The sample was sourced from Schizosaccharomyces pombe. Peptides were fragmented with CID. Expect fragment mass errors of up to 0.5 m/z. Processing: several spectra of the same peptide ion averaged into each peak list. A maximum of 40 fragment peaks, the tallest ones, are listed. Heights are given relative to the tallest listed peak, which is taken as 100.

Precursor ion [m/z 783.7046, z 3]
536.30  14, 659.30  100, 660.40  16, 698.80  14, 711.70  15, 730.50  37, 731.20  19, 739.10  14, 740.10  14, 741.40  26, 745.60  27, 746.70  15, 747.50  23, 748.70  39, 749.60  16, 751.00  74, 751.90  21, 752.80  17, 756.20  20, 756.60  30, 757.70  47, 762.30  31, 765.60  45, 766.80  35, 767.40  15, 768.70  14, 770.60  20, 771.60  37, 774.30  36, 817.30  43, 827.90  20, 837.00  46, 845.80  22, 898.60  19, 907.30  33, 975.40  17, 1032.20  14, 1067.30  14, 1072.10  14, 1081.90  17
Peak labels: 536.30 [b5] | 659.30 [y6] | 660.40 [y6 iso1] | 730.50 [y7] | 817.30 [y8] | 837.00 [b16-H2O 2+] | 845.80 [b16 2+] | 907.30 [y17 2+] | 975.40 [y10 or b8] | 1072.10 [y20-H2O 2+]
Candidate peptides:
1) STYAIYFEVATQSASAPQGDSR [0.90]
Mods: none
Calculated monoisotopic mass: 2348.0921 Da
Backbone bonds with an ion: 4 of 21
Organism: Schizosaccharomyces pombe
Order not shown by the fragments: S1-I5, Y6-A14, P17-R22